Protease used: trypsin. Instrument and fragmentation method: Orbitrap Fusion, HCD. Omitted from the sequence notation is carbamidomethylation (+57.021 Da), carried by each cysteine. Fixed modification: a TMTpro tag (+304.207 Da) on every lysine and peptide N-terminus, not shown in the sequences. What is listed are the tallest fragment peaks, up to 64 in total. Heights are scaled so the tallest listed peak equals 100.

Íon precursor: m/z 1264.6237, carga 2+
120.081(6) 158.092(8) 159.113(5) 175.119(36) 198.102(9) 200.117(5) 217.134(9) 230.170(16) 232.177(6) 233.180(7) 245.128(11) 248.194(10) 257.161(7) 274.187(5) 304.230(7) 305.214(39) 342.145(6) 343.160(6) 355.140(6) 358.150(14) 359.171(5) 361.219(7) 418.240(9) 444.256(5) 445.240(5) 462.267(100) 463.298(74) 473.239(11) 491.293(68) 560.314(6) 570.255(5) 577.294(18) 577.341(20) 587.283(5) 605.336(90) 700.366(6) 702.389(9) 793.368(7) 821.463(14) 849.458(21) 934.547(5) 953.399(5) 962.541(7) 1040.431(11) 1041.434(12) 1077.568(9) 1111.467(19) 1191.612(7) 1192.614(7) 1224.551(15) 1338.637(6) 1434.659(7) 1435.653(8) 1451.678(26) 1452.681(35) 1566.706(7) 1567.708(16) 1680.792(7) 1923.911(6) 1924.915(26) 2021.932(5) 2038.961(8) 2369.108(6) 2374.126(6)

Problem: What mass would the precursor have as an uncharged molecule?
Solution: That works out to 2527.233 Da: (m/z − 1.00728) × 2.

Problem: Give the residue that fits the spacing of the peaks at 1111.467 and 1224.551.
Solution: It works out to 113.084, which fits leucine or isoleucine (L/I) (residue mass 113.084).

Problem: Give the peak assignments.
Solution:
  175.12 y1
  274.19 y2
  361.22 y3
  462.27 y4
  577.29 y5
  793.37 y7
  953.40 y8
  1040.43 y9
  1111.47 y10
  1224.55 y11
  1451.68 y13
  1566.71 y14
  1923.91 y17
  491.29 b1
  605.34 b2
  702.39 b3
  849.46 b4
  962.54 b5
  1077.57 b6
  1191.61 b7
  158.09 y1-NH3
  257.16 y2-NH3
  444.26 y4-H2O
  445.24 y4-NH3
  1434.66 y13-NH3
  463.30 a1
  577.34 a2
  821.46 a4
  934.55 a5
  217.13 int. PF-CO
  245.13 int. PF
  343.16 int. IDN
  359.17 int. NPF
  473.24 int. PFID
  587.28 int. PFIDN
  700.37 int. PFIDNI
  120.08 F immonium
  305.21 tag ion
  1041.43 y9 iso1
  1192.61 b7 iso1
  1435.65 y13-NH3 iso1
  1452.68 y13 iso1

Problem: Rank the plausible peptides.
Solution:
- WNPFIDNIIASCSEDTSVR	0.99

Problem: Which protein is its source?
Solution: Coronin (Coro2b, F1LMV9), residues 95 to 113.